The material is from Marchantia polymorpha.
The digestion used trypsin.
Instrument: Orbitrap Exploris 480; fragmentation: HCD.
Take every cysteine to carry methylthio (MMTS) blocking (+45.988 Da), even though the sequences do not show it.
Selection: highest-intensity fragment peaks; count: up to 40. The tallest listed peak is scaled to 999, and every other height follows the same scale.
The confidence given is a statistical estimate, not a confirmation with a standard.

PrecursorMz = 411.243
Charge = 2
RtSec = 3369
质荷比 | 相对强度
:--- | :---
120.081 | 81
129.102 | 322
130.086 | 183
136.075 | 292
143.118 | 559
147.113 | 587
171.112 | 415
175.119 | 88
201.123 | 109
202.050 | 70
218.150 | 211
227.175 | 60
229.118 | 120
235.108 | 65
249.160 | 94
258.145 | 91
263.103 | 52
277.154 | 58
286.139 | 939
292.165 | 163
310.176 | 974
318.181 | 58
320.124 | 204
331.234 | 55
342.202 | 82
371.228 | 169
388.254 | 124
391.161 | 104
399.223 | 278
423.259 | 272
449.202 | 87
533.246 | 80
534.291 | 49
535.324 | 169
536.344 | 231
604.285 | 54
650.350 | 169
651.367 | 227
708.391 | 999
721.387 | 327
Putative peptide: LGDIIYK
Chance of being right: 99%
Molecular formula: C39H64N8O11; Theoretical neutral mass: 820.4695 Da; Intensity explained: 78%; Cleavages seen: 6 of 6; Order not shown by the fragments: none
Ion assignments:
mz,ion
708.391,y6+
310.176,y2+
286.139,b3+
147.113,y1+
143.118,a2+
171.112,b2+
129.102,y1-H2O+
136.075,imm(Y)
399.223,b4+
423.259,y3+
536.344,y4+
651.367,y5+
130.086,y1-NH3+
371.228,a4+
292.165,y2-H2O+
229.118,int(DI)
201.123,int(DI-CO)
249.160,int(IY-CO)
258.145,a3+
342.202,int(DII)
227.175,int(II)
277.154,int(IY)